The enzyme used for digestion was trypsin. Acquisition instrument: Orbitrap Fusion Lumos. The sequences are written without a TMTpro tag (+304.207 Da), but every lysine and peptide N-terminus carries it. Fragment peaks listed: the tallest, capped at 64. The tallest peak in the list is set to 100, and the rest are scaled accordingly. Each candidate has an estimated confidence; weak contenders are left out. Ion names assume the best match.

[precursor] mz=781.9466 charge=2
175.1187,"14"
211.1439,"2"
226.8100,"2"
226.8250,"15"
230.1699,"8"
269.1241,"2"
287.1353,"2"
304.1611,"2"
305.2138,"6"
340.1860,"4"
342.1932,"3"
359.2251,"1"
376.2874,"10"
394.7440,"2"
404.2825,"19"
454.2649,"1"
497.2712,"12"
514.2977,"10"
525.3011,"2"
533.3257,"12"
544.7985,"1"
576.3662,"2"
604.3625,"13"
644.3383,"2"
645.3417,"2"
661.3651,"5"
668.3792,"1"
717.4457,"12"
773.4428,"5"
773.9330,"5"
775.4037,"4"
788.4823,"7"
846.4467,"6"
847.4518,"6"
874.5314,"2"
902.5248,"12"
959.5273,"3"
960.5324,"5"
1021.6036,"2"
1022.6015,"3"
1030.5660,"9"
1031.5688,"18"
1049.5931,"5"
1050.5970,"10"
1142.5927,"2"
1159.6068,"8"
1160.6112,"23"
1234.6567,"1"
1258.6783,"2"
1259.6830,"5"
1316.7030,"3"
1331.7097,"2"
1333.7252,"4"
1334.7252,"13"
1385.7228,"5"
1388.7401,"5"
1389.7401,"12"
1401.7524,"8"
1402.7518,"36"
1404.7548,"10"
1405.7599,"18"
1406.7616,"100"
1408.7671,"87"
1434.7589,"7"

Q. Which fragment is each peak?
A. y(1) (175.1187), y(2) (304.1611), y(4) (514.2977), y(5) (661.3651), y(6) (775.4037), y(7) (846.4467), y(8) (959.5273), y(9) (1030.5660), y(10) (1159.6068), b(1) (404.2825), b(2) (533.3257), b(3) (604.3625), b(4) (717.4457), b(5) (788.4823), b(6) (902.5248), b(7) (1049.5931), y(2)-NH3 (287.1353), y(4)-NH3 (497.2712), y(5)-NH3 (644.3383), y(10)-NH3 (1142.5927), a(1) (376.2874), a(3) (576.3662), a(6) (874.5314), a(7) (1021.6036), PIE internal (340.1860), tag ion (305.2138)

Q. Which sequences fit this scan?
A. VEALANFPIER
Match probability: 99%

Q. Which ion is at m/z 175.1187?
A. Identity of m/z 175.1187: y(1) - the last residue (R), charge 1+.

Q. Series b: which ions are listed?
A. b1, b2, b3, b4, b5, b6 and b7.

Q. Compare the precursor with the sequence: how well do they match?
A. Calculated m/z 781.9467 implies an error of -0.2 ppm.